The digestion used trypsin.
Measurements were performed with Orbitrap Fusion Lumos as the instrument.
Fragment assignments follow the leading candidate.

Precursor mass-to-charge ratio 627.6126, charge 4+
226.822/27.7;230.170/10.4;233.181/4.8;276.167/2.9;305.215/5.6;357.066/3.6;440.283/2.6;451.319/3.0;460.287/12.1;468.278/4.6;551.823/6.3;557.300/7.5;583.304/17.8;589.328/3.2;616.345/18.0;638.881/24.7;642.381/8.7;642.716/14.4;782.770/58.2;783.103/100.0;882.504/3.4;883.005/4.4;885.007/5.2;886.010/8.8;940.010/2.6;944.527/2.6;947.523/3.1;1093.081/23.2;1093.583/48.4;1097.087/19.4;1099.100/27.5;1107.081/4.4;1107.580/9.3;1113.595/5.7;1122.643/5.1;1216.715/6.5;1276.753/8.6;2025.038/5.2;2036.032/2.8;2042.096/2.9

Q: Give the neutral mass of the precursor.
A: The neutral mass is 2506.421 Da, from (m/z − 1.00728) × 4.

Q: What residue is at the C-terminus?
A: R, arginine.

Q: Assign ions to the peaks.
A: 276.167 y2 | 305.215 intact tag | 440.283 a1 | 460.287 y4 | 468.278 b1 | 551.823 b4^2+ | 583.304 b2 | 589.328 y5 | 616.345 b5^2+ | 638.881 y9^2+ | 642.381 y12^3+ | 642.716 y12^3+ isotope | 1276.753 y9

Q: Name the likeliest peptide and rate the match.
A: {"(tmtpro)-YDSK(tmtpro)EPGK(tmtpro)TELATR": "99%"}

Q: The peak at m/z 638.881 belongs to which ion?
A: Ion: y9^2+. m/z: 638.881. Corresponds to the last 9 residues (PGKTELATR), charge 2+.

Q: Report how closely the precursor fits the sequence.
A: Calculated m/z 627.6126 implies an error of 0.0 ppm.

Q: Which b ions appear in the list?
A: b1, b2, b4 and b5.